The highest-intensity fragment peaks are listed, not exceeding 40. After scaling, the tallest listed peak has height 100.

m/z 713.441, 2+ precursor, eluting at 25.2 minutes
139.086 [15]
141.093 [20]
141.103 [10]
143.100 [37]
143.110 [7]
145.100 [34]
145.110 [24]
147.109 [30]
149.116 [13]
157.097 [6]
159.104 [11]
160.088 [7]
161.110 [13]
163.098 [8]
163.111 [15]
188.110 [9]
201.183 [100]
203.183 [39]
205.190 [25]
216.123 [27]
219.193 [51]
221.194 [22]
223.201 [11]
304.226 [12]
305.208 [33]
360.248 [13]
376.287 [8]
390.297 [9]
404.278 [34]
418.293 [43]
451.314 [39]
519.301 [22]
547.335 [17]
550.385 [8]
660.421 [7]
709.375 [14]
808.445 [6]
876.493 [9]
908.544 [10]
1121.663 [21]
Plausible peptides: {"[iTRAQ8plex]-IELSEVK[iTRAQ8plex]": 0.95}
Elemental formula: C50[13C]14H112N14[15N]2O19
Explained intensity: 20%
Bonds covered: 5 of 6
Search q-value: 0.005
Protein: KID repeat family protein (MAE_38250, B0JPS3)
Species: Microcystis aeruginosa
Neutral mass: 1424.867 Da
Fragment matches: {"305.208": "whole tag", "390.297": "a1", "418.293": "b1", "451.314": "y1", "547.335": "b2", "550.385": "y2", "660.421": "b3", "876.493": "b5"}

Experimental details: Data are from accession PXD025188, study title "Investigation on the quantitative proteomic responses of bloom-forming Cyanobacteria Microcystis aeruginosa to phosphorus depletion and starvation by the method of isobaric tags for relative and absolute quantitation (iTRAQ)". Sample origin: Microcystis aeruginosa. The sample: strain: FACHB-905; material: cells; medium: BG-11 with varied phosphorus; time: 7 days; mixed conditions: phosphorus 5.4 mg/L (2 replicates), 0.054 mg/L (3 replicates), 0 mg/L (3 replicates); fraction: SCX fraction 7. Peptides were produced with trypsin as the protease. Tandem mass spectra were obtained on Q Exactive HF by means of HCD fragmentation.